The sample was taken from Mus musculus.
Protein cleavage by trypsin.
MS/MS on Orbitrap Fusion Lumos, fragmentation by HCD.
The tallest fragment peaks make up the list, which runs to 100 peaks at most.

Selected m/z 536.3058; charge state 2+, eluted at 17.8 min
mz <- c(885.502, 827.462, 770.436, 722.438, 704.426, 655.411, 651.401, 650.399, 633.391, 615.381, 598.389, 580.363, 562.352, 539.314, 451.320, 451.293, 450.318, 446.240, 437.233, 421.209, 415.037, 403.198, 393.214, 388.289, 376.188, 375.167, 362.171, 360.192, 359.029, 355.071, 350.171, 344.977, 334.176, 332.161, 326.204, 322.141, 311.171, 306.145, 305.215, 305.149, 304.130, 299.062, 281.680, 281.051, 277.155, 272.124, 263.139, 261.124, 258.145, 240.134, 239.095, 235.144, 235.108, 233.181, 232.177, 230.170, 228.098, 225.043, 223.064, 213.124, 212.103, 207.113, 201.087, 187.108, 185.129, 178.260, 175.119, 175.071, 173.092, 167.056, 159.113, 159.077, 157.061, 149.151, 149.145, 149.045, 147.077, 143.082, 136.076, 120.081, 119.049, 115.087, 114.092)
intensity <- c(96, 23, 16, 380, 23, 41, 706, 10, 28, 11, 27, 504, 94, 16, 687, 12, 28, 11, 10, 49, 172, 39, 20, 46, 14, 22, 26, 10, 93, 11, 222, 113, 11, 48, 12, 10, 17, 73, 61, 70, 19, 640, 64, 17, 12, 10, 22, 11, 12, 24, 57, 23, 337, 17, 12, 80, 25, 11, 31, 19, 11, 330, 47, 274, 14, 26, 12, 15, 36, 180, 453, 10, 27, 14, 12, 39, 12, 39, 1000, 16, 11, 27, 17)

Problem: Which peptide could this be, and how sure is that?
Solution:
  SVYAAEK(tmtpro) (0.98)

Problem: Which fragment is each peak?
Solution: 451.32 y1, 580.36 y2, 651.40 y3, 722.44 y4, 885.50 y5, 187.11 b2, 350.17 b3, 421.21 b4, 562.35 y2-H2O, 633.39 y3-H2O, 704.43 y4-H2O, 332.16 b3-H2O, 403.20 b4-H2O, 159.11 a2, 393.21 a4, 115.09 internal-AA-CO, 143.08 internal-AA, 173.09 internal-AE-CO, 201.09 internal-AE, 207.11 internal-YA-CO, 235.11 internal-YA, 235.14 internal-VY-CO, 263.14 internal-VY, 272.12 internal-AAE, 306.15 internal-YAA, 334.18 internal-VYA, 136.08 Imm-Y, 305.22 intact tag

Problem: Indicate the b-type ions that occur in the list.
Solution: b2, b3 and b4.

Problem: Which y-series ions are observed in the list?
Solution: y1, y2, y3, y4 and y5.

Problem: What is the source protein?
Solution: Cysteine and glycine-rich protein 2 (Csrp2, P97314), residues 125 to 131 (not unique: other genes encoding it, 2).

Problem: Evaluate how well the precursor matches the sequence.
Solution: m/z calculated: 536.3039. Resulting error: +3.5 ppm.